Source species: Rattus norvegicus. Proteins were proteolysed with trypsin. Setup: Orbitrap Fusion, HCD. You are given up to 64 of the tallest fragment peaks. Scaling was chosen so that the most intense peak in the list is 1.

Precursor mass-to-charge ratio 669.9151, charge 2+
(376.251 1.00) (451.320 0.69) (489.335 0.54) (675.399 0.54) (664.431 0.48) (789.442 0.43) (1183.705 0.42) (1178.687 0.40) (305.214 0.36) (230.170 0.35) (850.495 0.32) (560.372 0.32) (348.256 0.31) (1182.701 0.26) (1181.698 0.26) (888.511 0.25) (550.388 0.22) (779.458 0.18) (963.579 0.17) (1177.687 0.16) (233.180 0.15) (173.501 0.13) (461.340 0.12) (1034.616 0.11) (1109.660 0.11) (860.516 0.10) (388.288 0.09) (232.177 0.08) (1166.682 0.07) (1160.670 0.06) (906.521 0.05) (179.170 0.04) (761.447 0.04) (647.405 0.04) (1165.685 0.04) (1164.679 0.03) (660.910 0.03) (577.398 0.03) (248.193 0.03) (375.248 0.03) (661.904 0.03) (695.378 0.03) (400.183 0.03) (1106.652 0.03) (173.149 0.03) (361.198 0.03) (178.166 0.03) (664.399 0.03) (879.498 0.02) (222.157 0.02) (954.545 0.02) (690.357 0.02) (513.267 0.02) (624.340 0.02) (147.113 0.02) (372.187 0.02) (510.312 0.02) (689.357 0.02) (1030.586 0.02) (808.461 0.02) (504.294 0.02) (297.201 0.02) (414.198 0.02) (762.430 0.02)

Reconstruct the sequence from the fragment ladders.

The precursor's neutral mass is 1337.816 Da, given m/z 669.9151 and charge 2+.

y series read C-terminus first; origin at water plus a proton (19.018):
y1 451.320: +432.302 = K(+304.21)
y2 550.388: +99.068 = V
y3 664.431: +114.043 = N
y4 779.458: +115.027 = D
y5 850.495: +71.037 = A
y6 963.579: +113.084 = L/I
Remaining mass between the last y ion and MH+: 375.24 = A with the terminal +304.21

The b ions, taken from the N-terminus, build up from a proton (1.007):
b1 376.251: +375.244 = A with the terminal +304.21
b2 489.335: +113.084 = L/I
b3 560.372: +71.037 = A
b4 675.399: +115.027 = D
b5 789.442: +114.043 = N
b6 888.511: +99.069 = V
Gap from the last b ion to MH+ - H2O: 432.30 = K(+304.21)

The match is the peptide (+304.21)-AIADNVK(+304.21). Its calculated mass is 1337.816 Da. Telling L from I takes more than these masses.

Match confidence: 99%
Peaks accounted for: y1 (451.320), y2 (550.388), y3 (664.431), y4 (779.458), y5 (850.495), y6 (963.579), b1 (376.251), b2 (489.335), b3 (560.372), b4 (675.399), b5 (789.442), b6 (888.511), y3-NH3 (647.405), y4-H2O (761.447), y4-NH3 (762.430), a1 (348.256), a2 (461.340), a6 (860.516), prec-H2O^2 (660.910), int. ADNV (400.183), int. IADN (414.198), whole tag (305.214)